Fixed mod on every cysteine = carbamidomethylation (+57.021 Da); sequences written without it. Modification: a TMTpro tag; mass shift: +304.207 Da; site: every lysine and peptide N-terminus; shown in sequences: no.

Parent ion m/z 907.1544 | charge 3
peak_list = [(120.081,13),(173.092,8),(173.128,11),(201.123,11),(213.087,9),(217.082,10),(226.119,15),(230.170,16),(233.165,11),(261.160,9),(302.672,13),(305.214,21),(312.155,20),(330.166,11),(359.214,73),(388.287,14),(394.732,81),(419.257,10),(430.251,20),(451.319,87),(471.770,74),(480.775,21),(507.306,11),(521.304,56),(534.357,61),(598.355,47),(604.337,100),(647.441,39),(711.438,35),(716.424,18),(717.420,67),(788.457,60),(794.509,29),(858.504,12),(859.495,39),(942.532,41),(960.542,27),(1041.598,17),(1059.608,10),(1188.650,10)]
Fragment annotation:
mz,ion
451.319,y(1)+ +K
598.355,y(2)+ +M(ox)
711.438,y(3)+ +L
858.504,y(4)+ +F
419.257,b(1)+ +N
604.337,b(3)+ +GQ
717.420,b(4)+ +L
788.457,b(5)+ +A
859.495,b(6)+ +A
960.542,b(7)+ +T
1059.608,b(8)+ +V
1188.650,b(9)+ +E
534.357,y(2)-CH4SO+
647.441,y(3)-CH4SO+
794.509,y(4)-CH4SO+
942.532,b(7)-H2O+
1041.598,b(8)-H2O+
173.092,AT internal
173.128,TV-CO internal
201.123,TV internal
217.082,SE internal
233.165,LF-CO internal
261.160,LF internal
312.155,TVE-H2O internal
330.166,TVE internal
120.081,immonium F
305.214,whole tag
Putative peptide: NGQLAATVETAGDSELFLM(ox)K - high, 99%
Precursor mass error: +0.7 ppm | Explained intensity: 66% | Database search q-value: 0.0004 | Neutral mass: 2718.441 Da | Order not shown by the fragments: G2-Q3, T10-L16

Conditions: Organism(s): Rattus norvegicus. Sample details: material: whole brain. Proteins were cut into peptides with trypsin. Which instrument and fragmentation? Orbitrap Fusion and HCD.